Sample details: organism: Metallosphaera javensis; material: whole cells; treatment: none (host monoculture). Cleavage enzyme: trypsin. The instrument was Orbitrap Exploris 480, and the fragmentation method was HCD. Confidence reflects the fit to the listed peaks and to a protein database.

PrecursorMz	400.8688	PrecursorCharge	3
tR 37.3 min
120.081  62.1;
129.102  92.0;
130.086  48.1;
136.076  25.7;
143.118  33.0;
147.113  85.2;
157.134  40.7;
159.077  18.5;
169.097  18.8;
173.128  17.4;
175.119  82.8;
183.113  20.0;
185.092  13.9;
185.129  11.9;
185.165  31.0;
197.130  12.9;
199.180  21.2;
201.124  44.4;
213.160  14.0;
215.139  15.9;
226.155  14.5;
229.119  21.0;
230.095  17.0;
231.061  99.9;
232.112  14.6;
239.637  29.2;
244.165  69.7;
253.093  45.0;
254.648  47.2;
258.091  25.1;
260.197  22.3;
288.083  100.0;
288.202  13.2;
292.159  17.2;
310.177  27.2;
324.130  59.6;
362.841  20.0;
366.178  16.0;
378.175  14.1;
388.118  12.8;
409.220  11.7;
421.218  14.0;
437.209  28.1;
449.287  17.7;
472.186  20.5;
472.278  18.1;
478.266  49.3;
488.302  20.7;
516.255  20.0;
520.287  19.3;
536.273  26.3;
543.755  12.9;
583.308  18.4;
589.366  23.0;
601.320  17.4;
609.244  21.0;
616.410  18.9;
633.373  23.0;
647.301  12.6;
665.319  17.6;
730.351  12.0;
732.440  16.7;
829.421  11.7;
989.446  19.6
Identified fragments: 147.113 is y1+ | 260.197 is y2+ | 324.130 is b3+ | 437.209 is b4+ | 536.273 is b5+ | 665.319 is b6+ | 129.102 is y1-H2O+ | 130.086 is y1-NH3+ | 601.320 is y5-CH4SO+ | 647.301 is y5-H2O+ | 159.077 is a2+ | 409.220 is a4+
Best match: ADHLVEEM[Oxidation]LK, very high
Theoretical neutral mass: 1199.5856 Da | Matched intensity: 24% | Bonds covered: 6 of 9 | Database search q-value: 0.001 | Neutral mass: 1199.585 Da | Residues whose order the peaks leave open: A1-H3, E7-M8